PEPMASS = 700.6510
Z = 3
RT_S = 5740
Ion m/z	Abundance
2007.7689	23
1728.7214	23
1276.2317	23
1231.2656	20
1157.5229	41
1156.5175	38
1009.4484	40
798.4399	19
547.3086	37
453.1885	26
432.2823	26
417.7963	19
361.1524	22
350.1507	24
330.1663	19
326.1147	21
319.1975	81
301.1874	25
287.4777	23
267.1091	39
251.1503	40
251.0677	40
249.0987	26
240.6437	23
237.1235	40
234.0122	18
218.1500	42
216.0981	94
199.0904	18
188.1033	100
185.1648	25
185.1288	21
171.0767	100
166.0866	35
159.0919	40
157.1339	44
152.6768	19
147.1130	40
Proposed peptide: NTYWEHIFDDTMDLTAK
Reliability: near certain, 99%
Mods: none | Molecular formula: C94H134N22O31S | Theoretical neutral mass: 2098.9306 Da | Matched intensity: 59%
Interpreted peaks: y1 147.1130 | y2 218.1500 | y3 319.1975 | y4 432.2823 | y5 547.3086 | y9 1009.4484 | y10 1156.5175 | b2 216.0981 | y3-H2O 301.1874 | b3-H2O 361.1524 | a2 188.1033 | int EH-H2O 249.0987 | int HI 251.1503 | int EH 267.1091 | int DLT 330.1663 | int YW 350.1507 | int WEH 453.1885 | W immonium 159.0919 | y10 isotope 1157.5229

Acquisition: Proteolysis: trypsin. Measurements were performed with Q Exactive as the instrument.